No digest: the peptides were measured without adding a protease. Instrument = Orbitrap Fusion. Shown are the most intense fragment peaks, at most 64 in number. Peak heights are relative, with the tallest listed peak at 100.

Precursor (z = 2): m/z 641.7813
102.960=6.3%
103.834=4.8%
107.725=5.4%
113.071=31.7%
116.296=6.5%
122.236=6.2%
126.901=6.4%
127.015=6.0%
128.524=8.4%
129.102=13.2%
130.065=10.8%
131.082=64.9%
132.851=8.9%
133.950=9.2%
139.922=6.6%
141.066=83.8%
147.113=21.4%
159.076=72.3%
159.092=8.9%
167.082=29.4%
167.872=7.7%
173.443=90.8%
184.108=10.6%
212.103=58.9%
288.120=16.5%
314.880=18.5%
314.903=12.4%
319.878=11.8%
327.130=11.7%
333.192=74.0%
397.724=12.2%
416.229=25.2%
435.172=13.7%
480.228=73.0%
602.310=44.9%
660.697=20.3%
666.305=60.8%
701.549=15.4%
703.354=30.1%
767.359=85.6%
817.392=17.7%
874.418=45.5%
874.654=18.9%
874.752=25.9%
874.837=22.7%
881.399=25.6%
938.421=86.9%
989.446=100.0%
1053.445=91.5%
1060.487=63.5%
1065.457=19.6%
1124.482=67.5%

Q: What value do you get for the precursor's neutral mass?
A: M = (m/z − 1.00728) × 2 = 1281.548 Da.

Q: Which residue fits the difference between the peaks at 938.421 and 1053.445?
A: Here the gap is 115.024, a match for aspartate (D) with its residue mass of 115.027.

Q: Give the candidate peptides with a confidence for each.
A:
1. GTADGNTWM(ox)WK, 0.99

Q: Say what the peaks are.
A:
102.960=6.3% ?
103.834=4.8% ?
107.725=5.4% ?
113.071=31.7% ?
116.296=6.5% ?
122.236=6.2% ?
126.901=6.4% ?
127.015=6.0% ?
128.524=8.4% ?
129.102=13.2% y1-H2O
130.065=10.8% ?
131.082=64.9% a2
132.851=8.9% ?
133.950=9.2% ?
139.922=6.6% ?
141.066=83.8% b2-H2O
147.113=21.4% y1
159.076=72.3% b2
159.092=8.9% immonium W
167.082=29.4% ?
167.872=7.7% ?
173.443=90.8% ?
184.108=10.6% ?
212.103=58.9% b3-H2O
288.120=16.5% internal-TAD
314.880=18.5% ?
314.903=12.4% ?
319.878=11.8% ?
327.130=11.7% b4-H2O
333.192=74.0% y2
397.724=12.2% ?
416.229=25.2% y3-CH4SO
435.172=13.7% internal-TWM(ox)
480.228=73.0% y3
602.310=44.9% y4-CH4SO
660.697=20.3% ?
666.305=60.8% y4
701.549=15.4% ?
703.354=30.1% y5-CH4SO
767.359=85.6% y5
817.392=17.7% ?
874.418=45.5% y7-CH4SO
874.654=18.9% ?
874.752=25.9% ?
874.837=22.7% ?
881.399=25.6% y6
938.421=86.9% y7
989.446=100.0% y8-CH4SO
1053.445=91.5% y8
1060.487=63.5% y9-CH4SO
1065.457=19.6% ?
1124.482=67.5% y9